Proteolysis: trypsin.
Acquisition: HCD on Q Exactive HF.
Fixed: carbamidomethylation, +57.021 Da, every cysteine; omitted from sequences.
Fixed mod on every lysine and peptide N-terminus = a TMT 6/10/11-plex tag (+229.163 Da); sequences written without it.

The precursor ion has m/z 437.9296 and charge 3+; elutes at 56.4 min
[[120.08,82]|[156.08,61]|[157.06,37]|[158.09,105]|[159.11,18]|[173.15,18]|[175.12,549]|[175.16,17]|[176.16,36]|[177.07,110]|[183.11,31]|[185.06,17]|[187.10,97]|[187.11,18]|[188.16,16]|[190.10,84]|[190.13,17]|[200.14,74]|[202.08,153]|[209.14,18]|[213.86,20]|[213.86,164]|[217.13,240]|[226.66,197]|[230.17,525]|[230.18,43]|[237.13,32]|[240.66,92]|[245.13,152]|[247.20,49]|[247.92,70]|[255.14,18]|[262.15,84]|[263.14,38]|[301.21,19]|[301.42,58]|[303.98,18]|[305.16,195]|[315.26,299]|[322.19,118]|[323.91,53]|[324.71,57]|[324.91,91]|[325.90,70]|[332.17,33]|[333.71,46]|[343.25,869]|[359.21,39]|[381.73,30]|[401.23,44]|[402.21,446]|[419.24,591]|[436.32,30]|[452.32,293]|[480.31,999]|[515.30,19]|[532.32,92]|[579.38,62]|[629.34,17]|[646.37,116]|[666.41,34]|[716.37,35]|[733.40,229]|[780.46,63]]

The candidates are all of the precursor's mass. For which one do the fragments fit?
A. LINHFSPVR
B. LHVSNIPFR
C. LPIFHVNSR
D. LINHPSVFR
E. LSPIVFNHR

It is B, LHVSNIPFR. b and y ion matches: 2 for A, 13 for B, 3 for C, 3 for D and 2 for E.

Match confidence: 99%
Assigned peaks: 120.08 (imm(F)), 158.09 (y(1)-NH3), 159.11 (int(VS-CO)), 175.12 (y(1)), 187.11 (int(VS)), 202.08 (int(SN)), 209.14 (int(HV-CO)), 217.13 (int(PF-CO)), 230.17 (cleaved tag), 237.13 (int(HV)), 240.66 (b(2)++), 245.13 (int(PF)), 305.16 (y(2)-NH3), 315.26 (a(1)), 322.19 (y(2)), 324.71 (b(4)-H2O++), 333.71 (b(4)++), 343.25 (b(1)), 381.73 (b(5)-H2O++), 401.23 (y(3)-H2O), 402.21 (y(3)-NH3), 419.24 (y(3)), 452.32 (a(2)), 480.31 (b(2)), 515.30 (y(4)-NH3), 532.32 (y(4)), 579.38 (b(3)), 629.34 (y(5)-NH3), 646.37 (y(5)), 666.41 (b(4)), 716.37 (y(6)-NH3), 733.40 (y(6)), 780.46 (b(5))